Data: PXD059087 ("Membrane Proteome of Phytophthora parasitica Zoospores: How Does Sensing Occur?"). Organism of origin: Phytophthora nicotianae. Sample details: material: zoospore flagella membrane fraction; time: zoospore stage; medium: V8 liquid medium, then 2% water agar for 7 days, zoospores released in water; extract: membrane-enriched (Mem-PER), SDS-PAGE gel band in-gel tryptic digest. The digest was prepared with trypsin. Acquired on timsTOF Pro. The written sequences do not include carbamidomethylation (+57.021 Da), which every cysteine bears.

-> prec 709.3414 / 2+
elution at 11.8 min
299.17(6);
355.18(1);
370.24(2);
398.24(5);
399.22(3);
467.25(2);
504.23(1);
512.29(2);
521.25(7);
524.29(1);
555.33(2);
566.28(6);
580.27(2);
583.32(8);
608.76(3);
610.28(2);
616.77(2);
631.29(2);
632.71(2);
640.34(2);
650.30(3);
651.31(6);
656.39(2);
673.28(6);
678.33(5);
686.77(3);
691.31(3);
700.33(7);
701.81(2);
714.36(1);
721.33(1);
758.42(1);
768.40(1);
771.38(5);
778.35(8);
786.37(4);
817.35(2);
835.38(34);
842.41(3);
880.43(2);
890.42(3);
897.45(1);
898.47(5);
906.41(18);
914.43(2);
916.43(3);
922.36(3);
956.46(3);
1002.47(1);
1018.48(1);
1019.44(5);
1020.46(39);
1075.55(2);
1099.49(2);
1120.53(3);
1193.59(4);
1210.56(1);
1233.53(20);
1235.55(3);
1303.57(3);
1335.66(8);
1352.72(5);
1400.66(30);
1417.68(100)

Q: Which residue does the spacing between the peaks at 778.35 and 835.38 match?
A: Gap of 57.03 observed, consistent with residue mass 57.02 for glycine (G).

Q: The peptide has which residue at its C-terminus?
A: That is arginine (R).

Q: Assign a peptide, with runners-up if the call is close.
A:
1. ALNVNAGGAEGM[+15.9949]AAR (confidence 90%)

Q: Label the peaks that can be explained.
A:
- y5, 521.25
- y6, 650.30
- y7, 721.33
- y8, 778.35
- y9, 835.38
- y10, 906.41
- y11, 1020.46
- b3, 299.17
- b4, 398.24
- b5, 512.29
- b6, 583.32
- b7, 640.34
- b9, 768.40
- b10, 897.45
- y5-NH3, 504.23
- y9-CH4SO, 771.38
- y9-H2O, 817.35
- y11-CH4SO, 956.46
- b6-NH3, 566.28
- b10-NH3, 880.43
- a6, 555.33
- parent-H2O++, 700.33